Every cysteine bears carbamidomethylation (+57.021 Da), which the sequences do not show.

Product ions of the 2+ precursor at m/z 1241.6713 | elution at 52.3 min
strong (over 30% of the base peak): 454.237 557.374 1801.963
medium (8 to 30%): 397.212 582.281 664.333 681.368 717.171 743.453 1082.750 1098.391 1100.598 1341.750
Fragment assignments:
y5	557.374
y6 +W	743.453
y9 +VEE	1100.598
y11 +QL	1341.750
y15	1801.963
b4	397.212
b5 +G	454.237
b7 +LN	681.368
b7-NH3	664.333
ID: [Gln->pyro-Glu]-QTLAGLNPYSIQLVEEWPLISK [0.90]
Mods: cyclisation to pyroglutamate on the N-terminus
Monoisotopic mass: 2481.3155 Da
Share of listed intensity explained: 86%
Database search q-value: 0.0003
Neutral mass: 2481.328 Da

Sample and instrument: The sample derives from Arabidopsis thaliana. Recorded for this sample: strain: Col-0; time: 2.5 weeks growth; medium: soil, 16 hour photoperiod. Proteolysis: trypsin. The instrument used was Q Exactive.